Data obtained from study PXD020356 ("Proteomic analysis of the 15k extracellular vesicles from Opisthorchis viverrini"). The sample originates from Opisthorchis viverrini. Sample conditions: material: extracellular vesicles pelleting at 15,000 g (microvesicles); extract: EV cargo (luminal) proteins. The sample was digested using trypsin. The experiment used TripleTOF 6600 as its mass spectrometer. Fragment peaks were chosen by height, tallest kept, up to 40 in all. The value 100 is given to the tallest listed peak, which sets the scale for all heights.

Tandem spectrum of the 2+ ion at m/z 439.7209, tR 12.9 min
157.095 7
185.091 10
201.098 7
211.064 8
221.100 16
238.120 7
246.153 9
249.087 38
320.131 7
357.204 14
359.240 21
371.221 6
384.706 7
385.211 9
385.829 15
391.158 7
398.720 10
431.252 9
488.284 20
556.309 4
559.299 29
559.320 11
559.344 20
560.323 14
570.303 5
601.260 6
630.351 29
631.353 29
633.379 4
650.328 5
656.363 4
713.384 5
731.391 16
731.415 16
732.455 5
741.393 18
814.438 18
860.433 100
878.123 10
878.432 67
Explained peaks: 246.15 (y2 +AR), 359.24 (y3 +L), 488.28 (y4 +E), 559.32 (y5 +A), 630.35 (y6 +A), 731.42 (y7 +T), 249.09 (b2 +M(+15.99)T), 320.13 (b3 +A), 391.16 (b4 +A), 713.38 (y7-H2O), 357.20 (y7-H2O 2+), 185.09 (b2-CH4SO), 221.10 (a2), 385.21 (int(AAEL))
What it could be:
* M(+15.99)TAAELAR 99%
Mods: oxidation on M1
Elemental formula: C35H63N11O13S
Mass error: -6.3 ppm
Matched intensity: 33%
Bond coverage: 6 of 7
Precursor neutral mass: 877.427 Da